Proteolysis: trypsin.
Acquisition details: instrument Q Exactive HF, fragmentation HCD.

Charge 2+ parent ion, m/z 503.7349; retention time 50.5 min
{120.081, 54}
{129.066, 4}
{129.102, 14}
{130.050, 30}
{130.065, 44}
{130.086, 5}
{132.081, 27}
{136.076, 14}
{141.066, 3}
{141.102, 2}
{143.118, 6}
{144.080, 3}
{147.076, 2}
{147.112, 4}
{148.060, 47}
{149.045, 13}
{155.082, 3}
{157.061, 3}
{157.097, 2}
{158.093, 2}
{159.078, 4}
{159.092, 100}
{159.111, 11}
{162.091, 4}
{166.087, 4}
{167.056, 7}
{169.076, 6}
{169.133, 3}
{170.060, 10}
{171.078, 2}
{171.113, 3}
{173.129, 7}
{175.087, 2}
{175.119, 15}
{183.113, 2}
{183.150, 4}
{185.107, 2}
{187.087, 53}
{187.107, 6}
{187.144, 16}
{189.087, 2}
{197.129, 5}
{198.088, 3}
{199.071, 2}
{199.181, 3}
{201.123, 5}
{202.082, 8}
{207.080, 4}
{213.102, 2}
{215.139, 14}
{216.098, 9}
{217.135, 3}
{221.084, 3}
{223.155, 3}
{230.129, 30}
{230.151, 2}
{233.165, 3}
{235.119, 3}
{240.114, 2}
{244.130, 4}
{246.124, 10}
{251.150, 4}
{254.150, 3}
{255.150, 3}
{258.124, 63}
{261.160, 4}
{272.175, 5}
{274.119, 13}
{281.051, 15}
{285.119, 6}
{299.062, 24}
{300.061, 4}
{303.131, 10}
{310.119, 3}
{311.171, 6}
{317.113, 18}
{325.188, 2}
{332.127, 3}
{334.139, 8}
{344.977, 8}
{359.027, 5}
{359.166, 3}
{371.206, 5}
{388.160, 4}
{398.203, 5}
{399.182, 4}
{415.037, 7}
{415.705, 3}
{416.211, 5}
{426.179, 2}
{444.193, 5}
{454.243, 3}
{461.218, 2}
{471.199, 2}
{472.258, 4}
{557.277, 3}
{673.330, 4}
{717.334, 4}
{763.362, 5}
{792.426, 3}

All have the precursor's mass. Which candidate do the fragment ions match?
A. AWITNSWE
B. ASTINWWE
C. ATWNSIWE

Choice A, AWITNSWE. b and y ion matches: 6 for A, 4 for B and 4 for C.

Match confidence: very likely
Assigned peaks: 130.050 y1-18 | 148.060 y1 | 159.092 immonium W | 230.129 a2 | 240.114 b2-18 | 258.124 b2 | 285.119 internal-TNS-18 | 303.131 internal-TNS | 334.139 y2 | 371.206 b3 | 388.160 internal-NSW | 416.211 internal-ITNS | 454.243 b4-18 | 472.258 b4 | 673.330 b6